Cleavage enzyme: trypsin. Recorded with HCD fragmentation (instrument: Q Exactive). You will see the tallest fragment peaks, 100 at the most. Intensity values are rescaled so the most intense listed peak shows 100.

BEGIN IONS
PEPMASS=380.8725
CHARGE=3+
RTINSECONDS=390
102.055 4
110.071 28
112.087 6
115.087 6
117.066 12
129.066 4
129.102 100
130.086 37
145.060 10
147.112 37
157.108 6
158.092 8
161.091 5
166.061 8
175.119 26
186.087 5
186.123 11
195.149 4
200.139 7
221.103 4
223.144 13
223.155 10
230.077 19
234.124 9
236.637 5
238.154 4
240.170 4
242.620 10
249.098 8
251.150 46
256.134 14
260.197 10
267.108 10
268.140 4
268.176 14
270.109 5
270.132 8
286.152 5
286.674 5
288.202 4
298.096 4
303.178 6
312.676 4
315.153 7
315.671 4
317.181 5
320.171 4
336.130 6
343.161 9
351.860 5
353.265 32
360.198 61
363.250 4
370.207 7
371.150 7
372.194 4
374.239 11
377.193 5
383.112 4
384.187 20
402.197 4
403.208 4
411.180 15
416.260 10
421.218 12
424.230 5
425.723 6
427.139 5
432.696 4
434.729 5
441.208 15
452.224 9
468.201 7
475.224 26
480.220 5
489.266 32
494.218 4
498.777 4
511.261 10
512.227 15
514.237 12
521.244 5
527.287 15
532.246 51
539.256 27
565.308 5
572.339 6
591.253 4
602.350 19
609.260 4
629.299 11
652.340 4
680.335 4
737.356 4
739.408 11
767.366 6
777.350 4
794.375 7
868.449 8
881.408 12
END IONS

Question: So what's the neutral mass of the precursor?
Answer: By the relation M = (m/z − 1.00728) × 3, M is 1139.596 Da.

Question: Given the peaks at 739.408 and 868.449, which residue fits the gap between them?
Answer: The separation is 129.041, consistent with glutamate (E) at residue mass 129.043.

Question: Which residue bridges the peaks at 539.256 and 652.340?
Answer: Difference 113.084, in line with leucine or isoleucine (L/I) (residue mass 113.084).

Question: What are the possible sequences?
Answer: SGKEHIDNIK
Confidence in the match: 0.99

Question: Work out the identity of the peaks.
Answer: 102.055 = immonium E, 110.071 = immonium H, 117.066 = a2, 129.102 = y1-H2O, 130.086 = y1-NH3, 145.060 = b2, 147.112 = y1, 260.197 = y2, 270.132 = b5^2+, 343.161 = IDN internal, 351.860 = y9^3+, 370.207 = y6^2+, 374.239 = y3, 384.187 = b7^2+, 402.197 = b4, 425.723 = y7-H2O^2+, 432.696 = b8-NH3^2+, 434.729 = y7^2+, 441.208 = b8^2+, 452.224 = GKEH internal, 480.220 = HIDN internal, 489.266 = y4, 498.777 = y8^2+, 511.261 = a5, 521.244 = b5-H2O, 527.287 = y9^2+, 539.256 = b5, 602.350 = y5, 652.340 = b6, 739.408 = y6, 767.366 = b7, 868.449 = y7, 881.408 = b8